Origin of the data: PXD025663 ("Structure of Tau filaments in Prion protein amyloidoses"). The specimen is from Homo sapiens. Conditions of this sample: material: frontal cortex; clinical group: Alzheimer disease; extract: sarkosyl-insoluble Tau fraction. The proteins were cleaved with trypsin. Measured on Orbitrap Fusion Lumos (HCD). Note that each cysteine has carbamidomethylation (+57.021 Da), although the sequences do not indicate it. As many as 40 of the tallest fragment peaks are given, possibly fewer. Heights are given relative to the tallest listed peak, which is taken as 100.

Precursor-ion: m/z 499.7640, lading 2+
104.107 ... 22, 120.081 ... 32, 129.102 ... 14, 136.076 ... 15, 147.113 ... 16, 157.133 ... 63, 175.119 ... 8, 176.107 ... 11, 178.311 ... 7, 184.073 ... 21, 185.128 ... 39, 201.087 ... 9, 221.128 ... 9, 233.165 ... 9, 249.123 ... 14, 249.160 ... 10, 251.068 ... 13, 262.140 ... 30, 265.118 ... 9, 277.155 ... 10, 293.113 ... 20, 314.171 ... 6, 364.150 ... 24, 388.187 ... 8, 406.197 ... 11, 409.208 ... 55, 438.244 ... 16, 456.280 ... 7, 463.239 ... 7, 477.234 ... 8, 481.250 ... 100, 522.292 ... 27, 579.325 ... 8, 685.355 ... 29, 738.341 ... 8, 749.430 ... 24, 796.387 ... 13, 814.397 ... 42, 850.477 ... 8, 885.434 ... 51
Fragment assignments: y1 +K 147.11 | y2 +D 262.14 | y3 +F 409.21 | y4 +L 522.29 | y5 +Y 685.36 | y6 +E 814.40 | y7 +A 885.43 | b2 +LA 185.13 | b3 +E 314.17 | b4 +Y 477.23 | y1-H2O 129.10 | y6-H2O 796.39 | a2 157.13 | internal AE 201.09 | internal YL-CO 249.16 | internal EY-CO 265.12 | internal YL 277.16 | internal EY 293.11 | internal AEY 364.15 | internal EYL-H2O 388.19 | internal EYL 406.20 | imm(F) 120.08 | imm(Y) 136.08
Sequence: LAEYLFDK, probability 0.99
Formula: C48H71N9O14
Monoisotopic mass: 997.5120 Da
Explained intensity: 65%
Precursor neutral mass: 997.513 Da
Specificity: one end was not made by the enzyme
Order taken from the database: none